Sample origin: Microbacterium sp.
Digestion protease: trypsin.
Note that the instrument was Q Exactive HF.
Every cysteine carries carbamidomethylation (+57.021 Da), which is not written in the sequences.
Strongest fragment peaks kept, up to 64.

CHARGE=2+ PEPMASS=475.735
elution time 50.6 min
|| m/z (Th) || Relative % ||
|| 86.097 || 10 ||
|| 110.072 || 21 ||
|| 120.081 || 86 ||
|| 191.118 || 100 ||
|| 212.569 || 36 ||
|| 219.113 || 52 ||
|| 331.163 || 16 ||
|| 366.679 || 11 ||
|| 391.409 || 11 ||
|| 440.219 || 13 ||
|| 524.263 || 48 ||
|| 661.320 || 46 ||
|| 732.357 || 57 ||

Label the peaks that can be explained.
524.263  y3 +YRW
661.320  y4 +H
331.163  y4²⁺
732.357  y5 +A
366.679  y5²⁺
440.219  y6²⁺ +F
219.113  b2 +AF
191.118  a2
110.072  immonium H
120.081  immonium F

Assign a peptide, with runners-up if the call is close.
AFAHYRW, probability 0.99

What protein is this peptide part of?
Small ribosomal subunit protein uS7 (rpsG, A0A2K2XT58, Microbacterium testaceum), residues 150 to 156; number of other genes with the same peptide: 1.

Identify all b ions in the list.
b2.